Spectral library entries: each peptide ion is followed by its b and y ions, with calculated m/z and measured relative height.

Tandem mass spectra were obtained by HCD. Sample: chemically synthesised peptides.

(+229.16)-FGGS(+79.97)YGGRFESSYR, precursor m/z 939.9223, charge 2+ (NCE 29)
    mz:175.119 | rel:89 | ann:y1+
    mz:338.182 | rel:25 | ann:y2+
    mz:377.239 | rel:52 | ann:b1+
    mz:425.214 | rel:17 | ann:y3+
    mz:434.260 | rel:22 | ann:b2+
    mz:491.282 | rel:30 | ann:b3+
    mz:512.246 | rel:100 | ann:y4+
    mz:529.754 | rel:5 | ann:y9++
    mz:611.286 | rel:19 | ann:y10++
    mz:641.289 | rel:12 | ann:y5+
    mz:788.357 | rel:31 | ann:y6+
    mz:1001.480 | rel:9 | ann:y8+
    mz:1058.501 | rel:12 | ann:y9+
    mz:1221.565 | rel:21 | ann:y10+

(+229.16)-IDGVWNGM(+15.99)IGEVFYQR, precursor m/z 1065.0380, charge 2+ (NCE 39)
    mz:175.119 | rel:28 | ann:y1+
    mz:303.178 | rel:6 | ann:y2+
    mz:343.254 | rel:35 | ann:b1+
    mz:458.281 | rel:100 | ann:b2+
    mz:466.241 | rel:8 | ann:y3+
    mz:515.303 | rel:48 | ann:b3+
    mz:613.309 | rel:9 | ann:y4+
    mz:614.371 | rel:55 | ann:b4+
    mz:712.378 | rel:21 | ann:y5+
    mz:800.450 | rel:22 | ann:b5+
    mz:841.420 | rel:3 | ann:y6+
    mz:898.442 | rel:11 | ann:y7+
    mz:914.493 | rel:8 | ann:b6+
    mz:971.515 | rel:4 | ann:b7+
    mz:1011.526 | rel:9 | ann:y8+
    mz:1118.550 | rel:1 | ann:b8+
    mz:1215.583 | rel:4 | ann:y10+

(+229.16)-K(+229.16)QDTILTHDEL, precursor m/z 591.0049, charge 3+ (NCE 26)
    mz:376.171 | rel:12 | ann:y3+
    mz:415.760 | rel:44 | ann:b3++
    mz:466.284 | rel:25 | ann:b4++
    mz:513.230 | rel:25 | ann:y4+
    mz:522.826 | rel:19 | ann:b5++
    mz:579.368 | rel:56 | ann:b6++
    mz:614.278 | rel:12 | ann:y5+
    mz:629.892 | rel:100 | ann:b7++
    mz:698.422 | rel:44 | ann:b8++
    mz:755.935 | rel:37 | ann:b9++
    mz:941.494 | rel:6 | ann:y8+

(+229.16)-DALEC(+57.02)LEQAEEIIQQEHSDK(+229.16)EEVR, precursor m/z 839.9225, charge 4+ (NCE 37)
    mz:175.119 | rel:17 | ann:y1+
    mz:274.187 | rel:26 | ann:y2+
    mz:345.197 | rel:8 | ann:b1+
    mz:403.230 | rel:8 | ann:y3+
    mz:416.234 | rel:24 | ann:b2+
    mz:445.269 | rel:8 | ann:y5++
    mz:502.782 | rel:2 | ann:y6++
    mz:529.318 | rel:54 | ann:b3+
    mz:532.273 | rel:3 | ann:y4+
    mz:546.298 | rel:7 | ann:y7++
    mz:576.302 | rel:2 | ann:y12+++
    mz:613.997 | rel:1 | ann:y13+++
    mz:614.828 | rel:19 | ann:y8++
    mz:658.361 | rel:91 | ann:b4+
    mz:679.349 | rel:11 | ann:y9++
    mz:743.378 | rel:16 | ann:y10++
    mz:807.408 | rel:26 | ann:y11++
    mz:818.392 | rel:100 | ann:b5+
    mz:863.950 | rel:45 | ann:y12++
    mz:889.530 | rel:27 | ann:y5+
    mz:920.492 | rel:24 | ann:y13++
    mz:931.476 | rel:38 | ann:b6+
    mz:985.013 | rel:23 | ann:y14++
    mz:1004.557 | rel:4 | ann:y6+
    mz:1049.534 | rel:25 | ann:y15++
    mz:1060.518 | rel:39 | ann:b7+
    mz:1061.524 | rel:23 | ann:b23+++
    mz:1085.053 | rel:25 | ann:y16++
    mz:1091.589 | rel:9 | ann:y7+
    mz:1149.082 | rel:8 | ann:y17++
    mz:1188.577 | rel:9 | ann:b8+
    mz:1213.604 | rel:5 | ann:y18++
    mz:1228.648 | rel:8 | ann:y8+
    mz:1259.614 | rel:3 | ann:b9+
    mz:1357.691 | rel:5 | ann:y9+
    mz:1388.656 | rel:1 | ann:b10+
    mz:1485.750 | rel:4 | ann:y10+
    mz:1517.699 | rel:2 | ann:b11+
    mz:1613.808 | rel:3 | ann:y11+
    mz:1726.892 | rel:1 | ann:y12+

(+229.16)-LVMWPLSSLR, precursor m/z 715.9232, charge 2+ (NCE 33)
    mz:175.119 | rel:56 | ann:y1+
    mz:288.203 | rel:5 | ann:y2+
    mz:343.254 | rel:100 | ann:b1+
    mz:375.235 | rel:5 | ann:y3+
    mz:442.323 | rel:69 | ann:b2+
    mz:462.267 | rel:6 | ann:y4+
    mz:573.363 | rel:64 | ann:b3+
    mz:575.351 | rel:2 | ann:y5+
    mz:672.404 | rel:55 | ann:y6+
    mz:759.443 | rel:69 | ann:b4+
    mz:856.495 | rel:2 | ann:b5+
    mz:858.483 | rel:31 | ann:y7+
    mz:969.579 | rel:11 | ann:b6+
    mz:989.524 | rel:42 | ann:y8+
    mz:1056.611 | rel:6 | ann:b7+
    mz:1088.592 | rel:49 | ann:y9+
    mz:1143.643 | rel:7 | ann:b8+
    mz:1256.727 | rel:6 | ann:b9+